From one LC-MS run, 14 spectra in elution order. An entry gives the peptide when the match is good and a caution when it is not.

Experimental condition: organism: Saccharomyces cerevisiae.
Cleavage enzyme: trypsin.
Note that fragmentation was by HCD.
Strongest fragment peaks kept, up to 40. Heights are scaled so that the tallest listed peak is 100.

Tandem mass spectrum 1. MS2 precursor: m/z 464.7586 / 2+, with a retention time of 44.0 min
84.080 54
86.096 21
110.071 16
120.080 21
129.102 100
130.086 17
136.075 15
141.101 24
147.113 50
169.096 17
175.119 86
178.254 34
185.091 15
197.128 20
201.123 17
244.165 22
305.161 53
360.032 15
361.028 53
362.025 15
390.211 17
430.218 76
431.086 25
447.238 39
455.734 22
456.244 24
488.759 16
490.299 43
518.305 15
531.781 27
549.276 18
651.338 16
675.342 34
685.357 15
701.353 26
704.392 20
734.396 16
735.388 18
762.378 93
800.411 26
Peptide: KVDLDNPK (prob. 95%)
What each peak is: 129.102 (y1-H2O+), 84.080 (imm K-NH3), 147.113 (y1+), 800.411 (y7+), 701.353 (y6+), 456.244 (precursor-NH3++), 244.165 (y2+), 86.096 (imm L/I), 130.086 (y1-NH3+), 685.357 (b6+)

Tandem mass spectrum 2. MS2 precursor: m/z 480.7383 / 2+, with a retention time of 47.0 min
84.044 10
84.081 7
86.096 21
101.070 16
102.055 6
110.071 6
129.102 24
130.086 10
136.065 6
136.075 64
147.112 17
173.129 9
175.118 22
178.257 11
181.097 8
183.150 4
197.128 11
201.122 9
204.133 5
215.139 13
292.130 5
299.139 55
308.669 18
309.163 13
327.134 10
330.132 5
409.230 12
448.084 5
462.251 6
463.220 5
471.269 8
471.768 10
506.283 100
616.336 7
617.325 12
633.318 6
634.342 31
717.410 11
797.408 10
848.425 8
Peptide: YYQPPHR (prob. 99%)
What each peak is: 506.283 (y4+), 136.075 (imm Y), 299.139 (a2+), 634.342 (y5+), 175.118 (y1+), 101.070 (imm Q), 309.163 (y5-NH3++), 409.230 (y3+), 327.134 (b2+), 797.408 (y6+), 84.044 (imm Q-NH3), 110.071 (imm H), 292.130 (int. YQ)

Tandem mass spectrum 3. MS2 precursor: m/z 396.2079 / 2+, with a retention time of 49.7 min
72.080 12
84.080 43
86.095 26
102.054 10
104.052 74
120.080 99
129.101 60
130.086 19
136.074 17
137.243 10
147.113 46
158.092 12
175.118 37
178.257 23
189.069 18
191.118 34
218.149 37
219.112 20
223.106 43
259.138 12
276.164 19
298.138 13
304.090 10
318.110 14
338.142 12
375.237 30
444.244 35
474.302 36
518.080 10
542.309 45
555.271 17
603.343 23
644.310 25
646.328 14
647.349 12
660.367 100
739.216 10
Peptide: MGEVVTR (prob. 99%)
What each peak is: 660.367 (y6+), 104.052 (imm M), 175.118 (y1+), 474.302 (y4+), 375.237 (y3+), 603.343 (y5+), 276.164 (y2+), 189.069 (b2+), 318.110 (b3+), 158.092 (y1-NH3+), 72.080 (imm V), 259.138 (y2-NH3+), 102.054 (imm E)

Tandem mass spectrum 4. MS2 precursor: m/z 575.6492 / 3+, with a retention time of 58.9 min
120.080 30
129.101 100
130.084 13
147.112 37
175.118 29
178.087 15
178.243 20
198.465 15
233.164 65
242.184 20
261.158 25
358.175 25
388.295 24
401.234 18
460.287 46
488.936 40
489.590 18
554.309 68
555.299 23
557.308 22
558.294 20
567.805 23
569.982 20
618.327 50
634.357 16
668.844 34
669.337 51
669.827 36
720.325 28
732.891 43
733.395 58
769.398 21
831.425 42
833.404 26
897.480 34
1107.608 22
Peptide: FLKNDPLGAHEDIKK (prob. 90%)
What each peak is: 129.101 (y1-H2O+), 554.309 (y10++), 233.164 (a2+), 733.395 (y13++ M+1), 669.337 (b12++), 618.327 (b5+), 732.891 (y13++), 147.112 (y1+), 897.480 (y8+), 668.844 (y12++), 120.080 (imm F), 261.158 (b2+), 388.295 (y3+), 1107.608 (y10+), 242.184 (int. LK), 569.982 (precursor-NH3+++), 130.084 (y1-NH3+)

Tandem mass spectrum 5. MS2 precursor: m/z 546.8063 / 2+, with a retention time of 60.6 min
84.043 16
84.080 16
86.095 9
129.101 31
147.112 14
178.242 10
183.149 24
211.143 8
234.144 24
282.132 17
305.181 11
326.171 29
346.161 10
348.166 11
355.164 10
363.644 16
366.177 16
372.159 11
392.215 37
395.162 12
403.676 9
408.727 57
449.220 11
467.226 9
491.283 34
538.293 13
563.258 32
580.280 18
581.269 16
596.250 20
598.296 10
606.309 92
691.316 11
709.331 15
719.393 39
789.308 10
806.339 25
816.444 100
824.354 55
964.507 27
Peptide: KFADIGNTVK (prob. 60%); or something else (prob. 40%)
What each peak is: 129.101 (y1-H2O+), 964.507 (y9+), 84.080 (imm K-NH3), 147.112 (y1+), 538.293 (precursor-NH3++), 86.095 (imm L/I)

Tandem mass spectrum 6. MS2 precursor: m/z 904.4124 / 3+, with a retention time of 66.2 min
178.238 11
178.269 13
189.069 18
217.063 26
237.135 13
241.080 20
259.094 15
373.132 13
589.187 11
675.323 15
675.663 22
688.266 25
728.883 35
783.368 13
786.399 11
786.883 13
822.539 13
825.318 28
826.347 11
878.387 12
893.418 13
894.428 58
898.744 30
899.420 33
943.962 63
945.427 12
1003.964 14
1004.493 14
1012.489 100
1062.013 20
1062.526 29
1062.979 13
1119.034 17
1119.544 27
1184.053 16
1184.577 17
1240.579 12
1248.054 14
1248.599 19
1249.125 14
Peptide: [+42.0106]-C[+71.0371]EENVHVSEDVAGSHGSFTNARPR (prob. 90%)
What each peak is: 1012.489 (y19++), 943.962 (y18++), 894.428 (y17++), 728.883 (y14++), 898.744 (precursor-NH3+++), 825.318 (b6+), 1119.544 (y21++ M+1), 217.063 (b1+), 688.266 (b5+), 1062.013 (y20++), 241.080 (int. EE-H2O), 189.069 (a1+), 1119.034 (y21++), 259.094 (int. EE), 1003.964 (y19-NH3++), 373.132 (int. EEN), 237.135 (int. VH), 786.399 (y15++), 589.187 (b4+)

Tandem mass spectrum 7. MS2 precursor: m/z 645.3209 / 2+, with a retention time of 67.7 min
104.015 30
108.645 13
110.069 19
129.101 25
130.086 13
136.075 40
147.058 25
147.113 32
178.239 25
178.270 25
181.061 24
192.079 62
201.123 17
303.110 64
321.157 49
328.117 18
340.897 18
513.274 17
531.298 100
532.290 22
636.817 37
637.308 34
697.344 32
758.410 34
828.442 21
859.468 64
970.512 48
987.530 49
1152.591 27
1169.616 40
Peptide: C[+71.0371]QQTLNPLC[+71.0371]K (prob. 90%)
What each peak is: 531.298 (y4+), 859.468 (y7+), 303.110 (b2+), 321.157 (y2+), 987.530 (y8+), 970.512 (y8-NH3+), 636.817 (precursor-NH3++), 758.410 (y6+), 147.113 (y1+), 147.058 (a1+), 129.101 (y1-H2O+), 130.086 (y1-NH3+)

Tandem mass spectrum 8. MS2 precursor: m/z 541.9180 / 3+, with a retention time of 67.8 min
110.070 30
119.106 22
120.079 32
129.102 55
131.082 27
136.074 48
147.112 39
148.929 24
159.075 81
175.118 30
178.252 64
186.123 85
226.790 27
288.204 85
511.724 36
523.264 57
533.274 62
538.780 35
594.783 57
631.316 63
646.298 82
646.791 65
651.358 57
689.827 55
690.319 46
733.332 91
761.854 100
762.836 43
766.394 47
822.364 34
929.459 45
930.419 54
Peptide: TGSSSQFYDKFNSR (prob. 99%)
What each peak is: 761.854 (y13++), 733.332 (y12++), 646.298 (y10++), 159.075 (b2+), 651.358 (y5+), 523.264 (y4+), 689.827 (y11++), 136.074 (imm Y), 766.394 (y6+), 929.459 (y7+), 120.079 (imm F), 175.118 (y1+), 131.082 (a2+)

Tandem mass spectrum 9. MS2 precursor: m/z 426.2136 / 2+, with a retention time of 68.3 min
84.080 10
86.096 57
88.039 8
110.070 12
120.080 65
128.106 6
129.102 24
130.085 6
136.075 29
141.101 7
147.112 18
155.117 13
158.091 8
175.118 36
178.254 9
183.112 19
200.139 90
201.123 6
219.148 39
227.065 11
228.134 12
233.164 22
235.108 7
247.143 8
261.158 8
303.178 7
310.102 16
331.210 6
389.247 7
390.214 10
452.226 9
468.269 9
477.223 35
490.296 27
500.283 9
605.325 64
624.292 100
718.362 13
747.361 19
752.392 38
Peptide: NIFC[+71.0371]AGR (prob. 90%)
What each peak is: 624.292 (y5+), 200.139 (a2+), 120.080 (imm F), 86.096 (imm L/I), 175.118 (y1+), 477.223 (y4+), 233.164 (int. IF-CO), 228.134 (b2+), 261.158 (int. IF), 158.091 (y1-NH3+), 303.178 (y3+)

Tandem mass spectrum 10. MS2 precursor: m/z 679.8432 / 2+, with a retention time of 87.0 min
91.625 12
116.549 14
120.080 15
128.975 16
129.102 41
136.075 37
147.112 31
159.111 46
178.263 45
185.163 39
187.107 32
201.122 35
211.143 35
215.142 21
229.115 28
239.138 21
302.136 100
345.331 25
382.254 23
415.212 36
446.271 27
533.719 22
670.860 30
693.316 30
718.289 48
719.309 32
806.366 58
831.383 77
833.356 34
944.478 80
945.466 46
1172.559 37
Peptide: SVDILLEMC[+71.0371]HK (prob. 90%)
What each peak is: 302.136 (b3+), 944.478 (y7+), 831.383 (y6+), 718.289 (y5+), 159.111 (a2+), 129.102 (y1-H2O+), 1172.559 (y9+), 415.212 (b4+), 187.107 (b2+), 147.112 (y1+)

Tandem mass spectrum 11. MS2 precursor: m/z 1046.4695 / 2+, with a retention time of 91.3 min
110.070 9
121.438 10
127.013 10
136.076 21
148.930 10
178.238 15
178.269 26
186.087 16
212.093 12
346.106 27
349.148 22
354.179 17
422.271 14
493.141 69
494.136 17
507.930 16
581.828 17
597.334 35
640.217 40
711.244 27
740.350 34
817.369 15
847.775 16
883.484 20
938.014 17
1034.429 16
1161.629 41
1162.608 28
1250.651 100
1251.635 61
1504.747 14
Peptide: (ac)-MDGM(ox)FAMPGAAAGAASPQQPK (prob. 80%); or (ac)-M(ox)DGMFAMPGAAAGAASPQQPK (prob. 10%)
Positional isomers that this scan does not fully resolve.
What each peak is, assuming the first: 1250.651 (y14+), 493.141 (b4+), 640.217 (b5+), 597.334 (y5+), 711.244 (b6+), 346.106 (b3+), 354.179 (int. PQQ)

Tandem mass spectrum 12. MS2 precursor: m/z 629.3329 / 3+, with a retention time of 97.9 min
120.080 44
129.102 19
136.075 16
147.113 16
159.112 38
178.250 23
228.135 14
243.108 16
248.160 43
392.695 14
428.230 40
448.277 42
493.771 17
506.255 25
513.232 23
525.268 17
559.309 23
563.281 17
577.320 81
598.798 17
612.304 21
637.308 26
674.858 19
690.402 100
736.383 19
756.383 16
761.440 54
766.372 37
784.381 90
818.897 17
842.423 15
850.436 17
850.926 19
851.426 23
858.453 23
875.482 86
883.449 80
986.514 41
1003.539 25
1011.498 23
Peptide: FPMHVTAVQNAIESITK (prob. 99%)
What each peak is: 690.402 (y6+), 784.381 (b7+), 875.482 (y8+), 577.320 (y5+), 883.449 (b8+), 761.440 (y7+), 120.080 (imm F), 248.160 (y2+), 448.277 (y4+), 986.514 (y9-NH3+), 766.372 (b7-H2O+), 637.308 (int. PMHVTA), 506.255 (b9++), 1003.539 (y9+), 513.232 (b4+), 858.453 (y8-NH3+), 1011.498 (b9+), 559.309 (y5-H2O+), 129.102 (y1-H2O+), 598.798 (b11++), 563.281 (b10++), 147.113 (y1+), 243.108 (int. QN), 756.383 (a7+), 228.135 (int. VQ), 392.695 (b7++)

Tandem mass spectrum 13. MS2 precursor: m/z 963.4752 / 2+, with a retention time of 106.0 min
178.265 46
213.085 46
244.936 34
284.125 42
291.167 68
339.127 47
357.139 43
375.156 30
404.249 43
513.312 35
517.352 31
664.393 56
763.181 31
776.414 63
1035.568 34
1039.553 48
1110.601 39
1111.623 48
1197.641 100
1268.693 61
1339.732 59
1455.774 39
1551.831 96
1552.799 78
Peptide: EGSTPDAASADFIFLIGSK (prob. 90%)
What each peak is: 1197.641 (y11+), 1551.831 (y15+), 291.167 (y3+), 776.414 (y15++), 1268.693 (y12+), 1339.732 (y13+), 664.393 (y6+), 357.139 (b4-H2O+), 404.249 (y4+), 284.125 (int. PDA), 1110.601 (y10+), 375.156 (b4+)

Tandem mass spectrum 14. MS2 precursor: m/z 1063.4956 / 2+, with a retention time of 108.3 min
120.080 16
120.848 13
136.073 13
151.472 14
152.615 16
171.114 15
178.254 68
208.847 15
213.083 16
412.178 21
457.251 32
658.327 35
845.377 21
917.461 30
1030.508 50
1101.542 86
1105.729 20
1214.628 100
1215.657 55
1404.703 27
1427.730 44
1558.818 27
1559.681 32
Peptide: YSDAMMNVLAQMISNPNAR (prob. 90%)
What each peak is: 1214.628 (y11+), 1101.542 (y10+), 1030.508 (y9+), 1427.730 (y13+), 658.327 (y6+), 457.251 (y4+)